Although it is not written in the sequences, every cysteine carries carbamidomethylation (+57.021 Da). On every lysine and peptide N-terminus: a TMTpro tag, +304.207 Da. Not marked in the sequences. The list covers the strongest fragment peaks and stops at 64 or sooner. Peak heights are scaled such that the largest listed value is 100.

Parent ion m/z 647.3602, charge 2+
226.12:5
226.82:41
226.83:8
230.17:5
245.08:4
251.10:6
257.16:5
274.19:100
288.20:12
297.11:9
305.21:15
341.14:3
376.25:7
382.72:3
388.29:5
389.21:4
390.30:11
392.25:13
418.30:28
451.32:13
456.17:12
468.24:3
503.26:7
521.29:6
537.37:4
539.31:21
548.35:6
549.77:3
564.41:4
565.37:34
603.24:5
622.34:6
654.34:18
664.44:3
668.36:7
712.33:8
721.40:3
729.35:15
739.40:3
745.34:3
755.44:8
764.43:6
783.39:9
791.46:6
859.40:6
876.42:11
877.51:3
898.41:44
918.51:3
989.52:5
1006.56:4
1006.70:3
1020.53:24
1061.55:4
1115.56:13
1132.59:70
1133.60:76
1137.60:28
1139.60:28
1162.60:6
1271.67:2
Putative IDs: {"LFPENDVR": "confident"}
Modifications: only the fixed ones | Monoisotopic mass: 1292.7049 Da | Precursor error: +0.7 ppm | Taxon: Bdellovibrio bacteriovorus | Measured neutral mass: 1292.706 Da | Residues the ladder does not order: P3-E4, V7-R8
Annotated peaks:
274.19	y2+
389.21	y3+
503.26	y4+
729.35	y6+
876.42	y7+
418.30	b1+
565.37	b2+
791.46	b4+
1020.53	b6+
257.16	y2-NH3+
712.33	y6-NH3+
859.40	y7-NH3+
390.30	a1+
537.37	a2+
341.14	PEN internal
456.17	PEND internal
305.21	cleaved tag

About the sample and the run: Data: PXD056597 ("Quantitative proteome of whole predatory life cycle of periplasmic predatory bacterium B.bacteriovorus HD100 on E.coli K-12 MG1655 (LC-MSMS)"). The sample was prepared from Bdellovibrio bacteriovorus HD100. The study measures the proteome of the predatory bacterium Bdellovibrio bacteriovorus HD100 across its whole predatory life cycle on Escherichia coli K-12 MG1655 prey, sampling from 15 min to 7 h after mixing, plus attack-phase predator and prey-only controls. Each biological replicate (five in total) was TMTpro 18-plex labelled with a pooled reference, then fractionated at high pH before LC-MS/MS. The sample: strain: HD100 and K-12 MG1655; material: cell pellet; genotype: wild type; medium: Ca/HEPES buffer. Digestion of the proteins employed trypsin. The instrument in this experiment was Orbitrap Fusion Lumos.